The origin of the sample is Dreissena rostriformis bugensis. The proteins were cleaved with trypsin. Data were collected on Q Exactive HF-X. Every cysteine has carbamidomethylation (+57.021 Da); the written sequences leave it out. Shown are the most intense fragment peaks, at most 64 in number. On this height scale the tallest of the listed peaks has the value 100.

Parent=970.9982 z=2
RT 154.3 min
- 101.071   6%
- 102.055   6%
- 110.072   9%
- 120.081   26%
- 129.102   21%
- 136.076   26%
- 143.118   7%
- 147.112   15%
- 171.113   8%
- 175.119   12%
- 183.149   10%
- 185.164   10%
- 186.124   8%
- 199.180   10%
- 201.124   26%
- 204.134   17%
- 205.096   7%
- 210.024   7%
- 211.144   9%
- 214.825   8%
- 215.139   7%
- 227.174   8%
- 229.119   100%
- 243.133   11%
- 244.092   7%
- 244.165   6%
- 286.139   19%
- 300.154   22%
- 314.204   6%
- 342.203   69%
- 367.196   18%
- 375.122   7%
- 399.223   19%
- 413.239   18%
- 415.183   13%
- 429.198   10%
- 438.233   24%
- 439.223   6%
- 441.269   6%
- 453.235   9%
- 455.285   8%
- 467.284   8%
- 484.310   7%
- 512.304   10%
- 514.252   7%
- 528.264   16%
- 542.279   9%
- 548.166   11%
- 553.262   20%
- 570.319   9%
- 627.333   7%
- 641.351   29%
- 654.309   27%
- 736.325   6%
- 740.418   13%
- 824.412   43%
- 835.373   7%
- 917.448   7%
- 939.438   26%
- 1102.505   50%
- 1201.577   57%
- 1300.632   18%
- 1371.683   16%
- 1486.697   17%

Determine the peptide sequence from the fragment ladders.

For precursor m/z 970.9982 and charge 2+: neutral mass 1939.982 Da.

y fragments, read from the C-terminus, starting with one water and one proton (19.018):
y1 147.112: +128.094 = K
y2 204.134: +57.022 = G
y3 367.196: +163.062 = Y
y4 438.233: +71.037 = A
y5 553.262: +115.029 = D
y6 654.309: +101.047 = T
y8 824.412: +170.103 = a gap, perhaps A + V, or G + L/I
y9 939.438: +115.026 = D
y10 1102.505: +163.067 = Y
y11 1201.577: +99.072 = V
y12 1300.632: +99.055 = V
y13 1371.683: +71.051 = A
y14 1486.697: +115.014 = D
From the last y ion to the intact peptide (MH+): 454.29 = a stretch that the mass alone does not identify

b ladder (N-terminus first), start = proton (1.007):
b2 229.119: +228.112 = a gap, perhaps D + L/I, or E + V, or M + P
b3 342.203: +113.084 = L/I
b4 455.285: +113.082 = L/I
b5 570.319: +115.034 = D
b6 641.351: +71.032 = A
b7 740.418: +99.067 = V

The steps fix <gap 228.112>LLDAVVYD<gap 170.103>TDAYGK, where a mass stands for residues that they leave open. Leu and Ile weigh the same, so both are written L.

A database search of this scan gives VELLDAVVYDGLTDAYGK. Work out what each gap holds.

- VE: calculated 228.111, observed 228.112
- GL: calculated 170.106, observed 170.103
Calculated mass 1939.978 Da; observed 1939.982 Da.

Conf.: confident
Peak annotations:
imm. E: 102.06
y1-H2O+: 129.10
imm. Y: 136.08
int(AV-CO): 143.12
y1+: 147.11
int(AV): 171.11
y2-H2O+: 186.12
int(LL-CO): 199.18
a2+: 201.12
y2+: 204.13
int(LT): 215.14
int(LL): 227.17
b2+: 229.12
int(EL): 243.13
int(DAV): 286.14
int(LDA): 300.15
a3+: 314.20
b3+: 342.20
y3+: 367.20
int(LDAV): 399.22
int(LLDA): 413.24
y4+: 438.23
b4+: 455.29
y5+: 553.26
b5+: 570.32
b6+: 641.35
y6+: 654.31
b7+: 740.42
y8+: 824.41
y9+: 939.44
y10+: 1102.51
y11+: 1201.58
y12+: 1300.63
y13+: 1371.68
y14+: 1486.70